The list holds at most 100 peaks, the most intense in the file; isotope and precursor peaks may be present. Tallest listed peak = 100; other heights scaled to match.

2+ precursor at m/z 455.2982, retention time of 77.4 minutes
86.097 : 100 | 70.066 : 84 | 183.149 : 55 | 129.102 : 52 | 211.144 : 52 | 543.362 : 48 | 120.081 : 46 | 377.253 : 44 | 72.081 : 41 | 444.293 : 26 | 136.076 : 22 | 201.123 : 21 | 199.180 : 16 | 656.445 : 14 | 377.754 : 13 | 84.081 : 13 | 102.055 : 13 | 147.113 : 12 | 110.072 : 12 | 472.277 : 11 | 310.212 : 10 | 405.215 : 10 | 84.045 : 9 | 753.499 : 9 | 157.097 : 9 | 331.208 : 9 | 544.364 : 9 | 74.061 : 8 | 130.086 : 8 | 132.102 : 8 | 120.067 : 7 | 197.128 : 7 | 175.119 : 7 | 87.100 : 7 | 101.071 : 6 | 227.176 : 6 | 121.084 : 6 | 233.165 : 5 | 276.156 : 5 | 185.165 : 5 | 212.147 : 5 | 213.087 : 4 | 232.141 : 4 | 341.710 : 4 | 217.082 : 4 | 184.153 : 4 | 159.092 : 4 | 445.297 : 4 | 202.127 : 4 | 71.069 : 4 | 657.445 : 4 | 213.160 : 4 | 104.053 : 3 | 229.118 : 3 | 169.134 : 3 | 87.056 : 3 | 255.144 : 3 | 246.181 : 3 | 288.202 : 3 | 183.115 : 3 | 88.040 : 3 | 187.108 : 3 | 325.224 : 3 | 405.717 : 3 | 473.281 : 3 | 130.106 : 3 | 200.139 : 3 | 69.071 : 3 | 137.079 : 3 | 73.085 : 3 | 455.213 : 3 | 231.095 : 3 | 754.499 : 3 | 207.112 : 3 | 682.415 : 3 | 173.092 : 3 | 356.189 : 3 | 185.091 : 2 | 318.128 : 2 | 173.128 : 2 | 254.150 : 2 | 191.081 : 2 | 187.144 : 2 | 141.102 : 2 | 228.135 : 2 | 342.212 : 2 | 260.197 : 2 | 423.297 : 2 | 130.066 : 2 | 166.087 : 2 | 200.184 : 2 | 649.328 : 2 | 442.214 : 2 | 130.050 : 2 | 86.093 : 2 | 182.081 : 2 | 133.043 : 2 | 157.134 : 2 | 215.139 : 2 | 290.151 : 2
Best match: GVPLVIVGR (0.99)
Modified residues: none
Calculated mass: 908.5807 Da
Mass error: +1.2 ppm
Matched intensity: 63%
Protein match: isocitrate lyase (NEMVEDRAFT_v1g179675, A7RM89)
Protein positions: 209-217
Taxon: Nematostella vectensis
Observed mass: 908.582 Da
Termini: one end was not made by the enzyme
Fragment assignments:
175.12,y1
232.14,y2
331.21,y3
444.29,y4
543.36,y5
656.45,y6
753.50,y7
377.25,y7(2+)
157.10,b2
254.15,b3
129.10,a2
169.13,VP-28 internal
183.15,PL-28 internal
185.17,LV-28 internal
197.13,VP internal
211.14,PL internal
213.16,LV internal
310.21,VPL internal
423.30,PLVI internal
70.07,immonium P
72.08,immonium V
86.10,immonium L/I
71.07,immonium P M+1
73.09,immonium V M+1
87.10,immonium L/I M+1
184.15,PL-28 internal M+1
212.15,PL internal M+1
377.75,y7(2+) M+1
445.30,y4 M+1
544.36,y5 M+1
657.45,y6 M+1
754.50,y7 M+1

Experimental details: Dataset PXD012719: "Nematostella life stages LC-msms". The sample originates from Nematostella vectensis. Enzyme: trypsin. Acquired on Q Exactive with HCD.